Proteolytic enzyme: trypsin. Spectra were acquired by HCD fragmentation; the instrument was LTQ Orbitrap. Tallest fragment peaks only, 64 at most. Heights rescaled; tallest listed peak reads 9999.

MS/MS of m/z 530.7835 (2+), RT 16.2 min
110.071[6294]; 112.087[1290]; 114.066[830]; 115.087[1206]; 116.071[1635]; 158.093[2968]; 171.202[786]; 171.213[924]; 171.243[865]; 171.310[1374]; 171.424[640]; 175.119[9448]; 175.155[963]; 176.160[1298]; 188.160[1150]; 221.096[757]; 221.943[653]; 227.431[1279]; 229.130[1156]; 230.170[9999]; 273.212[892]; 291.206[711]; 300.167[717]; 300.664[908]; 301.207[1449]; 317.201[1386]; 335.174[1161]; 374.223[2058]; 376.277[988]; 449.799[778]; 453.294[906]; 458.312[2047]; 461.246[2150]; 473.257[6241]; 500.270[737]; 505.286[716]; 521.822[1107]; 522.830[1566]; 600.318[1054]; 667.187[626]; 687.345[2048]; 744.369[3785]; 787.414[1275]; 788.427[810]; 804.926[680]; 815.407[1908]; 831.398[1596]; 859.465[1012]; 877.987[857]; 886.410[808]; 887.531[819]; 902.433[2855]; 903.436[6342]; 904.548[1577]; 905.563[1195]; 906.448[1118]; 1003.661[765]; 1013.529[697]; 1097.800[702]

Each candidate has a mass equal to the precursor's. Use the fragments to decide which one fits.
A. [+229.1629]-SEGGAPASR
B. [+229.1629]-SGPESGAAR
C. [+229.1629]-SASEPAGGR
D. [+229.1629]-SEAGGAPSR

B.

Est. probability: 99%
Ion assignments:
  230.170 cleaved tag
  175.119 y1
  744.369 b6
  158.093 y1-NH3
  461.246 y5
  374.223 b2
  687.345 b5
  815.407 b7
  317.201 b1
  112.087 R-NH3 immonium
  787.414 a7
  229.130 y2-NH3
  600.318 b4
  300.167 y3-NH3